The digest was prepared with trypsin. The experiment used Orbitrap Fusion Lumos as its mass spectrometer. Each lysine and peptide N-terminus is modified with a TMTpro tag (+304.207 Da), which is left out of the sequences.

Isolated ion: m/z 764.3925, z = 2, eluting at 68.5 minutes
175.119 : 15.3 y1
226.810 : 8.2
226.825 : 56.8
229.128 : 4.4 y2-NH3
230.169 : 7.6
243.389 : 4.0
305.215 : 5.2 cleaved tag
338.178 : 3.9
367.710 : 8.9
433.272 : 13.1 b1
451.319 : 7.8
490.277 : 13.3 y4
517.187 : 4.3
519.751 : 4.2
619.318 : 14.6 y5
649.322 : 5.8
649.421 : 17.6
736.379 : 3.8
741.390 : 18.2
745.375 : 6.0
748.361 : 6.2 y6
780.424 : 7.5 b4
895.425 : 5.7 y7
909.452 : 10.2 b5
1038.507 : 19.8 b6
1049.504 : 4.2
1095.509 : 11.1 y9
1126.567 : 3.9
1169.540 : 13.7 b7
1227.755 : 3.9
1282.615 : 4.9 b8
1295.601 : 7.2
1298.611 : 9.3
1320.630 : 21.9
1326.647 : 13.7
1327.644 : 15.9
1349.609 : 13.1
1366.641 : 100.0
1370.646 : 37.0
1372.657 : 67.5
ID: QAT(+27.99)FEEMIAR 90%
Modifications: formylation on T3
Molecular formula: C60[13C]7H107N15[15N]2O21S
Cleavages seen: 8 of 9
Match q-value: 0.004
Neutral mass: 1526.770 Da
Stretches of unproven order: A2-T3